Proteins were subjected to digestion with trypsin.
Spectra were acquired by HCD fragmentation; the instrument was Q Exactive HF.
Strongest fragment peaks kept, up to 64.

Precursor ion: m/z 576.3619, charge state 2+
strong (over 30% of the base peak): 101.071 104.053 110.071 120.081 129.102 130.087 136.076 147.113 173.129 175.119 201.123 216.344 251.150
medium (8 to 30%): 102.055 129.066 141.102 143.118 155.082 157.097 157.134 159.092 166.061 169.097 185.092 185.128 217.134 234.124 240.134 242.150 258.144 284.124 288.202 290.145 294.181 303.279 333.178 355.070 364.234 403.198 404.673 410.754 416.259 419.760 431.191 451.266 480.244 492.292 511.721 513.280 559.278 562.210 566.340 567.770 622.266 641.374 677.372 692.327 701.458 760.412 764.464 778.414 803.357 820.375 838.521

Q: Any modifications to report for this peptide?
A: None.

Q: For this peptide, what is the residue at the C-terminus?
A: Lysine (K).

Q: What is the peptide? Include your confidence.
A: SLIHTVLLQK
Match confidence: confident
Alternative assignments: none

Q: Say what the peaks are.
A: y1 at 147.113 | y6 at 701.458 | y7 at 838.521 | y7 2+ at 419.760 | b2 at 201.123 | b4 at 451.266 | b7 at 764.464 | y1-H2O at 129.102 | y1-NH3 at 130.087 | y2-NH3 at 258.144 | y7-H2O 2+ at 410.754 | a2 at 173.129 | Imm-Q at 101.071 | Imm-H at 110.071
Another precursor seems to contribute: LHLQGQTMQDPFGEK [z=3] - b2 at 251.150 | y3 at 333.178 | b3 at 364.234 | y4 at 480.244 | b4 at 492.292 | b6 at 677.372 | y6 at 692.327